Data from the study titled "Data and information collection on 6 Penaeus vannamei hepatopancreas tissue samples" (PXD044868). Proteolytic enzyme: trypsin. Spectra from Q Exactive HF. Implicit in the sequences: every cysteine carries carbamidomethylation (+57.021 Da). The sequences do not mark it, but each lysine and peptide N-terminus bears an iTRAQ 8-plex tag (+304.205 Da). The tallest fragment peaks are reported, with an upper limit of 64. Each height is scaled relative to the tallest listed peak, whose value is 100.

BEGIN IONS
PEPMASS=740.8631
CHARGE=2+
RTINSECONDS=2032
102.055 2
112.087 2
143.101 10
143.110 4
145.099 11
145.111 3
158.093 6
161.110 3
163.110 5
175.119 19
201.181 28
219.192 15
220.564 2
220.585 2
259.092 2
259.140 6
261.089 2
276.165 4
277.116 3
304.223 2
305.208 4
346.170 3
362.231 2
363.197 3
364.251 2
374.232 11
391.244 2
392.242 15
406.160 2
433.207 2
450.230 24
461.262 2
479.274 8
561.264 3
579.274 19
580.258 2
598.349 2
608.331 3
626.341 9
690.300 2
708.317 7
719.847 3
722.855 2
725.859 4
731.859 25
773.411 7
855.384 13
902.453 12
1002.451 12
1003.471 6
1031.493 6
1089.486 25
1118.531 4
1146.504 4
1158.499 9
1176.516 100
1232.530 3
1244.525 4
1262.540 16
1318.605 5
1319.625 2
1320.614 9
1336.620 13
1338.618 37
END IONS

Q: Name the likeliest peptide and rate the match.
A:
1. SSFFEESSTR | secure

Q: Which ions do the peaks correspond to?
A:
y1	175.119
y2	276.165
y3	363.197
y4	450.230
y5	579.274
y6	708.317
y7	855.384
y8	1002.451
y9	1089.486
b1	392.242
b2	479.274
b3	626.341
b4	773.411
b5	902.453
b6	1031.493
b7	1118.531
y1-NH3	158.093
y2-NH3	259.140
y3-NH3	346.170
y4-NH3	433.207
y5-H2O	561.264
y6-H2O	690.300
b2-H2O	461.262
b3-H2O	608.331
a1	364.251
a3	598.349
precursor-H2O(2+)	731.859
internal-EE	259.092
internal-FE	277.116
internal-FEE	406.160
imm. E	102.055
imm. R-NH3	112.087

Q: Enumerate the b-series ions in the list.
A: b1, b2, b3, b4, b5, b6 and b7.

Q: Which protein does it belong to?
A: Putative basement membrane-specific heparan sulfate proteoglycan core protein isoform X11 (C7M84_005268, A0A3R7SUV3), residues 888 to 897.

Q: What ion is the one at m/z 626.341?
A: m/z: 626.341 | Ion: b3 | Description: the first 3 residues (SSF), charge 1+